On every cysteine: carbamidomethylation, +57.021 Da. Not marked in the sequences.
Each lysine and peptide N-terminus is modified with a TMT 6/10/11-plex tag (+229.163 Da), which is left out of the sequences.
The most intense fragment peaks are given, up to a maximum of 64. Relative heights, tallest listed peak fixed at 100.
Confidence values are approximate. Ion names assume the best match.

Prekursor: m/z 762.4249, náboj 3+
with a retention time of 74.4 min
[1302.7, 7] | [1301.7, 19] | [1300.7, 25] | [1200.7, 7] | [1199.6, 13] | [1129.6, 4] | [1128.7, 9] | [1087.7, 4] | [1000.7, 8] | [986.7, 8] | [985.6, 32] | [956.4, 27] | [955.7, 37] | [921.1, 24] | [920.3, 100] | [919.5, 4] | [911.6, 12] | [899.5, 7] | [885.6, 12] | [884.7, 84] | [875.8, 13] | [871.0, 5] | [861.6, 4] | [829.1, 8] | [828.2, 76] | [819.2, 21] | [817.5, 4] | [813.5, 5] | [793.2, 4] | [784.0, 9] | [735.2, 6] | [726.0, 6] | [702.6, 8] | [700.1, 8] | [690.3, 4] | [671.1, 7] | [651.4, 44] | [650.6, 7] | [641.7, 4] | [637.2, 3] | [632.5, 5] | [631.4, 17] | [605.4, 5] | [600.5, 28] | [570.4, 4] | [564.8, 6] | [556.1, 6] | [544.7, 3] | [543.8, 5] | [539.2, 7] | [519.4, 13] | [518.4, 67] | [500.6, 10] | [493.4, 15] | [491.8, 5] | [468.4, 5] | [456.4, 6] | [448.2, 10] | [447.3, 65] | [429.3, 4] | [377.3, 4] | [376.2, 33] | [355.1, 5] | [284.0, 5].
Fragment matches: 376.2 is y1 +K; 447.3 is y2 +A; 518.4 is y3 +A; 631.4 is y4 +I; 702.6 is y5 +A; 817.5 is y6 +D; 985.6 is y8 +PA; 493.4 is y8^2+; 543.8 is y9^2+ +T; 605.4 is b3 +FLD; 899.5 is b5 +FF; 1000.7 is b6 +T; 1128.7 is b7 +Q; 1199.6 is b8 +A; 600.5 is b8^2+; 1300.7 is b9 +T; 828.2 is b13^2+; 884.7 is b14^2+ +I; 920.3 is b15^2+ +A; 955.7 is b16^2+ +A; 429.3 is y2-18; 570.4 is y10-18^2+; 690.3 is b10-18^2+; 726.0 is b11-18^2+; 819.2 is b13-18^2+; 448.2 is y2 M+1; 519.4 is y3 M+1; 632.5 is y4 M+1; 986.7 is y8 M+1; 1129.6 is b7 M+1; 1200.7 is b8 M+1; 1301.7 is b9 M+1
Top candidate: FLDFFTQATPADAIAAK, probability 99%
Theoretical neutral mass: 2284.2509 Da; Mass error: +0.9 ppm; Share of listed intensity explained: 73%; Cleavages seen: 12 of 16; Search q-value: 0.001; From protein: Thioredoxin domain-containing protein (PECAL_1P24000, A0A8J2WUE4); Species: Pelagomonas calceolata; Measured neutral mass: 2284.253 Da; Stretches of unproven order: F1-D3, P10-A11

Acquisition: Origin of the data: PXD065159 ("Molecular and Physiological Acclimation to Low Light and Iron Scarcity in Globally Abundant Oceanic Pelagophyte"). Sample organism: Pelagomonas calceolata. The study examines how the marine pelagophyte Pelagomonas calceolata acclimates to combined iron and light limitation. Cultures grown at high or low light and iron replete, deplete, or iron-resupplied were sampled at day and night for TMT-labelled proteomics, pooled into five TMT 10-plex sets with internal reference channels and fractionated by high-pH chromatography. The sample: strain: CCMP1756; material: cells; medium: Aquil synthetic seawater; mixed conditions: iron replete, deplete and resupply at high and low light, day and night, plus pooled reference; fraction: 10. Peptides were produced with trypsin as the protease. Peptides were fragmented with CID and the spectra were recorded on LTQ Orbitrap Velos. The fragment scans are low resolution (about ±0.5 m/z).